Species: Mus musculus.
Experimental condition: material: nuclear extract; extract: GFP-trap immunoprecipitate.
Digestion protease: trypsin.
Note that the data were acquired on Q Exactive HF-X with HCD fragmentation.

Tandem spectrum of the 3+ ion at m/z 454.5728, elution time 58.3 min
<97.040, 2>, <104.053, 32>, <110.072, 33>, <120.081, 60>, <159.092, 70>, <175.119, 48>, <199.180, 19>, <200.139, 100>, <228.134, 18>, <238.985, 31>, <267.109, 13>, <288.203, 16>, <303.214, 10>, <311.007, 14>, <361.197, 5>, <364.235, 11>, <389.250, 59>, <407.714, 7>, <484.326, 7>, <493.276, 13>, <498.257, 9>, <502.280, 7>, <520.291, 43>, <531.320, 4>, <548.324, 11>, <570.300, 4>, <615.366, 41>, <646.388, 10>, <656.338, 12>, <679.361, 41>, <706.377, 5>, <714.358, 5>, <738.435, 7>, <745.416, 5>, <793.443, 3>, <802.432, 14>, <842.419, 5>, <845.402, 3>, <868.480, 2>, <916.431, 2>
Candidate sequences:
#1 LLHEYWMTLR (prob. 0.99)
PTMs: none | Formula: C64H96N16O15S | Theoretical neutral mass: 1360.6962 Da | Error: +0.3 ppm | Cleavages seen: 7 of 9 | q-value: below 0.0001 | Precursor neutral mass: 1360.697 Da | Order not fixed by the main ion series: L1-H3
Ions assigned: 104.05 is immonium M; 110.07 is immonium H; 159.09 is immonium W; 175.12 is y1; 199.18 is a2; 267.11 is int. HE; 288.20 is y2; 364.24 is b3; 389.25 is y3; 493.28 is b4; 502.28 is y4-H2O; 520.29 is y4; 656.34 is b5; 842.42 is b6